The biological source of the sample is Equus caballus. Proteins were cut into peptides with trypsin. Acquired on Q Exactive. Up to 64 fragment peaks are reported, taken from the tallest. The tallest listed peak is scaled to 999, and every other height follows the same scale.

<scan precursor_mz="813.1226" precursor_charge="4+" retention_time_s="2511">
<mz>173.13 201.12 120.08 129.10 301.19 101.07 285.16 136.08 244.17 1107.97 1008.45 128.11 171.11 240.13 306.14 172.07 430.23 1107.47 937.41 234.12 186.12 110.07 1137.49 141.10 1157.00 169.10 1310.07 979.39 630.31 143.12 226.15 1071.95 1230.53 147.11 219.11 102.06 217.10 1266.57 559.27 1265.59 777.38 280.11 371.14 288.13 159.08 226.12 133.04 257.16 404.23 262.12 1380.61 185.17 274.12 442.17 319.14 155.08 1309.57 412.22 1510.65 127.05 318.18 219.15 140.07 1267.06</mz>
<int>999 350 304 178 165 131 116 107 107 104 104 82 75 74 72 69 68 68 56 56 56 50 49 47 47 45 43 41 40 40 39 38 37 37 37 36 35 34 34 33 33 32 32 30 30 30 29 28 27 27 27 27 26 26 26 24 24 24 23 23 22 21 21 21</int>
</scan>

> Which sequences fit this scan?
TVLGNFSAFVAK(+57.02)C(+57.02)C(+57.02)GAEDKEAC(+57.02)FAEEGPK
Match probability: 0.85
Could also be: TVLGNFSAFVAKC(+57.02)C(+57.02)GAE(+57.02)DKEAC(+57.02)FAEEGPK [0.05]

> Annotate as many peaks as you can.
* 173.13 = a2
* 201.12 = b2
* 120.08 = Imm-F
* 129.10 = y1-H2O
* 301.19 = y3
* 285.16 = int LGN
* 244.17 = y2
* 1107.97 = y19²⁺+i
* 1008.45 = y9
* 171.11 = int LG
* 306.14 = int FSA
* 172.07 = int GN
* 430.23 = y4
* 1107.47 = y19²⁺
* 937.41 = y8
* 234.12 = int NF-CO
* 1137.49 = y10
* 1157.00 = y20²⁺
* 1310.07 = y23²⁺+i
* 979.39 = y17²⁺
* 630.31 = y6
* 143.12 = int LG-CO
* 226.15 = y2-H2O
* 1071.95 = y18²⁺
* 1230.53 = y21²⁺
* 147.11 = y1
* 219.11 = int AF
* 102.06 = Imm-E
* 559.27 = y5
* 1265.59 = y11
* 777.38 = y7
* 288.13 = int FSA-H2O
* 159.08 = int SA
* 133.04 = Imm-C(cam)
* 257.16 = int AK(+57.02)
* 262.12 = int NF
* 1380.61 = y12
* 319.14 = int GNF
* 155.08 = int GP
* 1309.57 = y23²⁺
* 412.22 = y4-H2O
* 318.18 = int AFV

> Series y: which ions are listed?
y1, y2, y3, y4, y5, y6, y7, y8, y9, y10, y11, y12, y17, y18, y19, y20, y21 and y23.

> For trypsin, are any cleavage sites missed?
Count: 1. Location: after K19.

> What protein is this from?
Albumin (ALB, A0A3Q2I2E9), residues 606 to 634.